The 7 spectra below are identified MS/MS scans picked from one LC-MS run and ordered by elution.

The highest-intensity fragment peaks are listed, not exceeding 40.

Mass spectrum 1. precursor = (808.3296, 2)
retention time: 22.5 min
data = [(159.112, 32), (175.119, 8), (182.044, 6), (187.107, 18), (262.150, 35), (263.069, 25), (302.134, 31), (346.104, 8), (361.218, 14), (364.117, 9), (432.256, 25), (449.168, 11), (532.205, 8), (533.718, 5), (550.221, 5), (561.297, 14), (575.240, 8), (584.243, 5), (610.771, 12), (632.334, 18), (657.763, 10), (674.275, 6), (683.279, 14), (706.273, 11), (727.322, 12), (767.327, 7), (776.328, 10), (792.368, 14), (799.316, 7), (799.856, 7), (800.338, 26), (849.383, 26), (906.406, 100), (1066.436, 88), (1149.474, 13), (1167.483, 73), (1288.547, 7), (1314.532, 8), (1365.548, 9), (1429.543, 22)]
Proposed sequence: SVDM(ox)TC(cam)GGC(cam)AEAVSR (99%)
Precursor error: +0.6 ppm; From protein: Copper transport protein ATOX1 (ATOX1, O00244); Protein positions: 7-21
Fragment assignments: 906.406 is y9, 1066.436 is y10, 1167.483 is y11, 262.150 is y2, 159.112 is a2, 302.134 is b3, 849.383 is y8, 432.256 is y4, 263.069 is int. DM(ox), 1429.543 is y13, 632.334 is y6, 187.107 is b2, 561.297 is y5, 792.368 is y7, 361.218 is y3, 1149.474 is y11-H2O, 449.168 is b4, 706.273 is y13-H2O(2+), 776.328 is p-CH4SO(2+), 657.763 is y12(2+), 364.117 is int. DM(ox)T, 1365.548 is y13-CH4SO, 532.205 is b5-H2O, 346.104 is int. DM(ox)T-H2O, 575.240 is y11-H2O(2+), 175.119 is y1, 799.316 is p-H2O(2+), 584.243 is y11(2+), 533.718 is y10(2+), 550.221 is b5

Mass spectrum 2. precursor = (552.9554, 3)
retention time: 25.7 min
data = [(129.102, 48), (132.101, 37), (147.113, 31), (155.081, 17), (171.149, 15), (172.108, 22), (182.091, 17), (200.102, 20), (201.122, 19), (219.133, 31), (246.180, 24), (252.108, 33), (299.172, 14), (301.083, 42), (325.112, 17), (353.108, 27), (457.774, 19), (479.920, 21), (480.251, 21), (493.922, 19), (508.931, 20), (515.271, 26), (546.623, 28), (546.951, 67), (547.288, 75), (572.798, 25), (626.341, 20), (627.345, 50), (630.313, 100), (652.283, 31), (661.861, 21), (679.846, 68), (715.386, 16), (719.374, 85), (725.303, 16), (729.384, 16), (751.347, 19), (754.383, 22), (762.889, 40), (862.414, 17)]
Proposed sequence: QAVVDDDANNAKAVVK (90%)
Precursor error: -2.1 ppm; From protein: CD81 antigen (CD81, P60033); Protein positions: 133-148
Fragment assignments: 630.313 is y12(2+), 547.288 is p-H2O(3+) 13C, 679.846 is y13(2+), 546.951 is p-H2O(3+), 129.102 is y1-H2O, 147.113 is y1, 572.798 is y11(2+), 246.180 is y2, 172.108 is a2, 200.102 is b2, 457.774 is y9(2+), 182.091 is b2-H2O, 725.303 is b7-H2O, 729.384 is y14(2+), 299.172 is b3

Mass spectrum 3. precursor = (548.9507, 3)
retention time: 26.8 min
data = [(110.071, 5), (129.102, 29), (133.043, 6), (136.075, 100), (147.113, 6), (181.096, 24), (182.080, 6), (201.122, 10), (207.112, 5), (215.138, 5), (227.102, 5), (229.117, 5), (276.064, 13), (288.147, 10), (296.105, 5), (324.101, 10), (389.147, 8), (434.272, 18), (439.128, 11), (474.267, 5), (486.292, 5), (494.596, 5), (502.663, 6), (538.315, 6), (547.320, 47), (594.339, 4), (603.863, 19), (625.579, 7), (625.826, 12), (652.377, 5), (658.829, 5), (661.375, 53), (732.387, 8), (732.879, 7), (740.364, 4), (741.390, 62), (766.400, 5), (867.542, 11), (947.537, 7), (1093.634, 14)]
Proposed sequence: YC(cam)DLPEPRKPLEK (99%)
Precursor error: -2.3 ppm; From protein: Serotransferrin (TF, P02787); Protein positions: 155-167
Fragment assignments: 136.075 is imm. Y, 741.390 is y12(2+), 661.375 is y11(2+), 547.320 is y9(2+), 129.102 is y1-H2O, 603.863 is y10(2+), 434.272 is y7(2+), 1093.634 is y9, 276.064 is int. C(cam)D, 867.542 is y7, 439.128 is b3, 201.122 is int. DL-CO, 324.101 is b2, 389.147 is int. C(cam)DL, 732.387 is y12-H2O(2+), 732.879 is y12-NH3(2+), 538.315 is y9-H2O(2+), 147.113 is y1, 133.043 is imm. C(cam), 494.596 is y12(3+), 296.105 is a2, 229.117 is int. DL, 227.102 is int. PE, 486.292 is y4, 652.377 is y11-H2O(2+)

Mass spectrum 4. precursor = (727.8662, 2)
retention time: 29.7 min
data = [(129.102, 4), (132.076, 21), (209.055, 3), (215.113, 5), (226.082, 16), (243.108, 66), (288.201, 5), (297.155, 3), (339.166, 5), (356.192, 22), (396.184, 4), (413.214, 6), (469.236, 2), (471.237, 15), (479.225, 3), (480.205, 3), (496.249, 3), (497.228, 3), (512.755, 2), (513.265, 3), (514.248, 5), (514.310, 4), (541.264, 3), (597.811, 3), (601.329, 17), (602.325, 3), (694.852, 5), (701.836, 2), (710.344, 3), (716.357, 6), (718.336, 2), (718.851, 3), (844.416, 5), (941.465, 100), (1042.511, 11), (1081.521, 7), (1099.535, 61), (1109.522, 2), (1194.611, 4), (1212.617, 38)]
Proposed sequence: NQLGTPQDSPELR (99%)
Precursor error: +1.2 ppm; From protein: Syntaxin-7 (STX7, O15400); Protein positions: 37-49
Fragment assignments: 941.465 is y8, 243.108 is b2, 1099.535 is y10, 1212.617 is y11, 356.192 is b3, 601.329 is y5, 226.082 is b2-NH3, 471.237 is y8(2+), 1042.511 is y9, 1081.521 is y10-H2O, 716.357 is y6, 413.214 is b4, 339.166 is b3-NH3, 215.113 is a2, 288.201 is y2, 844.416 is y7, 1194.611 is y11-H2O, 396.184 is b4-NH3, 718.851 is p-H2O(2+), 597.811 is y11-H2O(2+), 541.264 is y10-H2O(2+), 496.249 is b5-H2O, 512.755 is y9-H2O(2+)

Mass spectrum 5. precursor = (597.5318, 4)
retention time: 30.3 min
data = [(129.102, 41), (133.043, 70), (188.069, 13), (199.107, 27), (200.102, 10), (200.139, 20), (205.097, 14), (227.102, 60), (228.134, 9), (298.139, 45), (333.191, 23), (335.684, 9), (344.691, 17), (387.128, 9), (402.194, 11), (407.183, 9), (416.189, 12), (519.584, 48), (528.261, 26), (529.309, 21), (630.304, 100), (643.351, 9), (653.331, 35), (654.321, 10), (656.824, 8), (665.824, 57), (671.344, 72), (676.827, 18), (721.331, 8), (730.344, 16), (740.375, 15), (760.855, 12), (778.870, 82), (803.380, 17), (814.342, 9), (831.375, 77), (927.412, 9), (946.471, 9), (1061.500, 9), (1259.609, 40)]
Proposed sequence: NLREGTC(cam)PEAPTDEC(cam)KPVKW (99%)
Precursor error: -2.7 ppm; From protein: Serotransferrin (TF, P02787); Protein positions: 344-363
Fragment assignments: 630.304 is y10(2+), 778.870 is y13(2+), 831.375 is b7, 671.344 is b6, 133.043 is imm. C(cam), 227.102 is int. PE, 665.824 is y11(2+), 519.584 is y13(3+), 298.139 is int. PEA, 1259.609 is y10, 653.331 is b6-H2O, 199.107 is int. PT, 333.191 is y2, 529.309 is y4, 200.139 is a2, 803.380 is a7, 730.344 is y12(2+), 205.097 is y1, 416.189 is b7(2+), 654.321 is b6-NH3, 1061.500 is y8, 814.342 is b7-NH3, 228.134 is b2, 643.351 is a6, 407.183 is b7-H2O(2+), 946.471 is y7, 721.331 is b13(2+), 656.824 is y11-H2O(2+)

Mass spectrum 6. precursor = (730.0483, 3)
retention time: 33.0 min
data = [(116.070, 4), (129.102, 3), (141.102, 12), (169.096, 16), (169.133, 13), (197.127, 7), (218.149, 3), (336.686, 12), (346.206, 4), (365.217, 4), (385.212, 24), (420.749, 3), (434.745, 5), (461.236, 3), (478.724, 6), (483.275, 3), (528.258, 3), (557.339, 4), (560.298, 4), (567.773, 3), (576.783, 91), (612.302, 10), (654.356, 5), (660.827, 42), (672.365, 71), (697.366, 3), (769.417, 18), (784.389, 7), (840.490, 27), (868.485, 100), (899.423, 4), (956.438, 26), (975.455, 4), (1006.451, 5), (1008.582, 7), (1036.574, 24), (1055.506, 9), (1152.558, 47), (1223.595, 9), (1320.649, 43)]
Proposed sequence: TRSVIDPVPAPVGDSHVDGAAK (99%)
Precursor error: -2.4 ppm; From protein: Serine/threonine-protein kinase PAK 2 (PAK2, Q13177); Protein positions: 195-216
Fragment assignments: 868.485 is b8, 576.783 is y12(2+), 672.365 is b6, 1152.558 is y12, 1320.649 is y14, 660.827 is y14(2+), 840.490 is a8, 956.438 is y10, 1036.574 is b10, 385.212 is b7(2+), 769.417 is b7, 169.096 is int. PA, 169.133 is int. PV-CO, 336.686 is b6(2+), 141.102 is int. PA-CO, 612.302 is y13(2+), 1055.506 is y11, 1223.595 is y13, 197.127 is int. PV, 1008.582 is a10, 784.389 is y8, 478.724 is y10(2+), 434.745 is b8(2+), 654.356 is b6-H2O, 557.339 is b5, 346.206 is y4, 899.423 is y9, 365.217 is int. PVPA, 560.298 is y6, 567.773 is y12-H2O(2+), 461.236 is y5, 129.102 is y1-H2O, 697.366 is y7, 218.149 is y2, 483.275 is b9(2+), 528.258 is y11(2+)

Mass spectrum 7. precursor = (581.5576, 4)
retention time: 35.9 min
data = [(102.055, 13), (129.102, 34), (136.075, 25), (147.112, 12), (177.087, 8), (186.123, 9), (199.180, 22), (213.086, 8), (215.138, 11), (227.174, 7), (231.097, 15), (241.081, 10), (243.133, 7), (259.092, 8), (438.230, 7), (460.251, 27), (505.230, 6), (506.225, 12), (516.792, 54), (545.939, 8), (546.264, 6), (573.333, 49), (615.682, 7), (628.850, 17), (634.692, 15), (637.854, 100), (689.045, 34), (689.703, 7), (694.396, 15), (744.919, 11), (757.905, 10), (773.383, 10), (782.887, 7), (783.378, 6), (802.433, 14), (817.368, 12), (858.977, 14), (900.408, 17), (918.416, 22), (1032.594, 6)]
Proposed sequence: EEYGKIDTIEIITDRQSGKK (99%)
Precursor error: -2.3 ppm; From protein: Heterogeneous nuclear ribonucleoproteins A2/B1 (HNRNPA2B1, P22626); Protein positions: 133-152
Fragment assignments: 637.854 is y11(2+), 516.792 is y9(2+), 573.333 is y10(2+), 689.045 is y18(3+), 129.102 is y1-H2O, 460.251 is y8(2+), 136.075 is imm. Y, 918.416 is b8-H2O, 199.180 is int. II-CO, 628.850 is y11-H2O(2+), 694.396 is y12(2+), 634.692 is y17(3+), 231.097 is a2, 858.977 is y15(2+), 802.433 is y14(2+), 102.055 is a1, 817.368 is b7-H2O, 147.112 is y1, 215.138 is int. TI, 744.919 is y13(2+), 241.081 is b2-H2O, 186.123 is int. GK, 259.092 is b2, 227.174 is int. II, 243.133 is int. IE, 615.682 is y16(3+)

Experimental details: Sample organism: Homo sapiens. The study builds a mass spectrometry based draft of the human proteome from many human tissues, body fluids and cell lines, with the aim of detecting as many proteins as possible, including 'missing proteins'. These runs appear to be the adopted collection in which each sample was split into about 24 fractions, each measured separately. Fragmentation: HCD.